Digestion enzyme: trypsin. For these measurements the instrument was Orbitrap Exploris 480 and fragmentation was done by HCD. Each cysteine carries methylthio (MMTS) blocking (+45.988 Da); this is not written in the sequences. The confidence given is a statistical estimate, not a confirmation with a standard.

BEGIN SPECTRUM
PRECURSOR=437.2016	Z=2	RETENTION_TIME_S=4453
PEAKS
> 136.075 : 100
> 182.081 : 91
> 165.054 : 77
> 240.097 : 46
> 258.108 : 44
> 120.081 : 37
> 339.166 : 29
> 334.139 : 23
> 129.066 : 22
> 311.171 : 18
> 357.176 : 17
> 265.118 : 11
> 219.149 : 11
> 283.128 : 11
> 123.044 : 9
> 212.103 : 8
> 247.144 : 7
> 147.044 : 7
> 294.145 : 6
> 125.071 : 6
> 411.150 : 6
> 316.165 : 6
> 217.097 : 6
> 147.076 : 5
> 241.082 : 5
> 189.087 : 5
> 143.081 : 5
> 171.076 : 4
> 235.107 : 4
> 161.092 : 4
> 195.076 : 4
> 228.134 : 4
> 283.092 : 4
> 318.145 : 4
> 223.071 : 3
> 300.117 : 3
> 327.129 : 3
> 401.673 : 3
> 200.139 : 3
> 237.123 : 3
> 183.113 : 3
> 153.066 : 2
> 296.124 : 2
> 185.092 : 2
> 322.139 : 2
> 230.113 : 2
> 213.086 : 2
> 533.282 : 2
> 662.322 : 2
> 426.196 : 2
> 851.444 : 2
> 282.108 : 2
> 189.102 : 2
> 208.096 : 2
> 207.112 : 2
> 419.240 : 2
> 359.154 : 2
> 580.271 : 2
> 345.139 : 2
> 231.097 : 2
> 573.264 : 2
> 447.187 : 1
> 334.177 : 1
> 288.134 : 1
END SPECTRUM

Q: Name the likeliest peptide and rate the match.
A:
- EQVFSTY (prob. 0.90)

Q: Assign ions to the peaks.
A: y1 (182.08) | y2 (283.13) | b2 (258.11) | b3 (357.18) | y2-18 (265.12) | b2-18 (240.10) | b2-17 (241.08) | b3-18 (339.17) | b5-18 (573.26) | a2 (230.11) | int(ST-28) (161.09) | int(ST-18) (171.08) | int(ST) (189.09) | int(QV-28) (200.14) | int(FS-28) (207.11) | int(FS-18) (217.10) | int(VF-28) (219.15) | int(QV) (228.13) | int(FS) (235.11) | int(VF) (247.14) | int(VFS-18) (316.17) | int(VFS) (334.18) | imm F (120.08) | imm Y (136.08)

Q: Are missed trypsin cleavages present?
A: Count: 0.

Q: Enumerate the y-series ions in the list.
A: y1 and y2.

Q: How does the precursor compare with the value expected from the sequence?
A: Calculation gives m/z 437.2031, hence an error of -3.4 ppm.